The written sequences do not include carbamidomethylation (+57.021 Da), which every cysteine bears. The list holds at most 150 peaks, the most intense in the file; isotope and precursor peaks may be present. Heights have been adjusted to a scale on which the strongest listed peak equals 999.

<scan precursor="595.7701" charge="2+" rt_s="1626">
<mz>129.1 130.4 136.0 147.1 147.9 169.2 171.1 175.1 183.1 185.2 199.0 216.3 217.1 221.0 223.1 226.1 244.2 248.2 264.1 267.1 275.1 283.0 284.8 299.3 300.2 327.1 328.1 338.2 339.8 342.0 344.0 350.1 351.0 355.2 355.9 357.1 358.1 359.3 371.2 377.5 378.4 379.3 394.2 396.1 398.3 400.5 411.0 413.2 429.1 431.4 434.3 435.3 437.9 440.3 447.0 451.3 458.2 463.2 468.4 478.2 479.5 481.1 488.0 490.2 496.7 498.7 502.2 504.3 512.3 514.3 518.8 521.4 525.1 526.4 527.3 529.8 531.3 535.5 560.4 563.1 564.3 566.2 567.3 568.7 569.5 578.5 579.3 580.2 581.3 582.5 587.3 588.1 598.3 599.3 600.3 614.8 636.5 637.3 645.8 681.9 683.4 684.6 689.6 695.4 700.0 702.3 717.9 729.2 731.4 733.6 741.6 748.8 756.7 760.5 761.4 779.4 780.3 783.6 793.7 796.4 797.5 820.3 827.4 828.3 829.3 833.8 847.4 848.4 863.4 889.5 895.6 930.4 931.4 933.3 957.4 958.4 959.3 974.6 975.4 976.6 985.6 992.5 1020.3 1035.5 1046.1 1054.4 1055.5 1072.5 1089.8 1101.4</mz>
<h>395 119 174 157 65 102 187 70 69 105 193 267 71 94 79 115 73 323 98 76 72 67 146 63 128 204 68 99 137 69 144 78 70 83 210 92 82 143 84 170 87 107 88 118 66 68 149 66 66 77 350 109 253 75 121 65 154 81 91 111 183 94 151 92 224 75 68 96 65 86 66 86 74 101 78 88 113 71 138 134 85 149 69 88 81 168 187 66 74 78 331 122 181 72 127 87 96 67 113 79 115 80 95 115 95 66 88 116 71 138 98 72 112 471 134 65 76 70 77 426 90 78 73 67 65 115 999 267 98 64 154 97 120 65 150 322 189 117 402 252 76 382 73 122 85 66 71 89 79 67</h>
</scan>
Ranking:
1. TNQSYYGETK 0.99
Molecular formula: C51H75N13O20
Monoisotopic mass: 1189.5251 Da
Error: +0.4 ppm
Matched intensity: 29%
Backbone bonds with an ion: 7 of 9
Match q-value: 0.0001
Stretches of unproven order: T1-N2
Marked peaks: 129.1 -> y1-H2O+; 136.0 -> imm Y; 147.1 -> y1+; 199.0 -> b2-NH3+; 216.3 -> b2+; 248.2 -> y2+; 327.1 -> b3-NH3+; 359.3 -> y3-H2O+; 377.5 -> y3+; 413.2 -> b4-H2O+; 431.4 -> b4+; 434.3 -> y4+; 435.3 -> y4+ iso1; 760.5 -> y6+; 761.4 -> y6+ iso1; 796.4 -> b7-H2O+; 797.5 -> b7-H2O+ iso1; 847.4 -> y7+; 848.4 -> y7+ iso1; 975.4 -> y8+; 976.6 -> y8+ iso1

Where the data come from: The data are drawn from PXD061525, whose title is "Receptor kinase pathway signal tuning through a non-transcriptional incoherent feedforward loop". The sample was obtained from Arabidopsis thaliana. Proteins were cut into peptides with trypsin. Instrument of acquisition: Orbitrap Fusion. Fragment m/z values are accurate only to about 0.5.